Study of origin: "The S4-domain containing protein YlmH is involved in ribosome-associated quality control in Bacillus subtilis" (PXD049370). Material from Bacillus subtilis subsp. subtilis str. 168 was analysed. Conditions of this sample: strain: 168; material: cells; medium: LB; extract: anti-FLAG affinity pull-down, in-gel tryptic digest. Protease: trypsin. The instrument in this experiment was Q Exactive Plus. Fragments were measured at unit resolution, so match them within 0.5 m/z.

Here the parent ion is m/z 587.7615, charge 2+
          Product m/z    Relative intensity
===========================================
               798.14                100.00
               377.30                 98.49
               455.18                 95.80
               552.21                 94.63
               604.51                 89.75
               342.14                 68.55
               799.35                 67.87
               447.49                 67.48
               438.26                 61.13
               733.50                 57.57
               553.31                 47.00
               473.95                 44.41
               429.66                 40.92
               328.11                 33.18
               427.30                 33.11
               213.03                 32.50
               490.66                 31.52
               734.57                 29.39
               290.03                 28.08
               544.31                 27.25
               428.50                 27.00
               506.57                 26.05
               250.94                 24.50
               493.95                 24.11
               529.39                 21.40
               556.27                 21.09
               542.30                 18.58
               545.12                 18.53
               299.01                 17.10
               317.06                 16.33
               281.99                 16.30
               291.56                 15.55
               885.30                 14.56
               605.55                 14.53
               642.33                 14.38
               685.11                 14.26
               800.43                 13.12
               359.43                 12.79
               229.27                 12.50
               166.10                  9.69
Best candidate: [Gln->pyro-Glu]-QVAC[Carbamidomethyl]ENISDR - very high
Modified residues: cyclisation to pyroglutamate on the N-terminus and carbamidomethylation on C4 | Molecular formula: C46H75N15O19S | Precursor mass error: +0.0 ppm | Intensity explained: 29% | Cleavages seen: 6 of 9 | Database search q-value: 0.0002 | Protein: 2-oxoisovalerate dehydrogenase subunit alpha (bfmBAA, P37940) | Species: Bacillus subtilis | Order not fixed by the main ion series: Q1-A3, D9-R10
Peaks accounted for: 290.03 (y2) | 377.30 (y3) | 490.66 (y4) | 604.51 (y5) | 733.50 (y6) | 447.49 (y7 2+) | 885.30 (b8) | 605.55 (y5 M+1) | 734.57 (y6 M+1)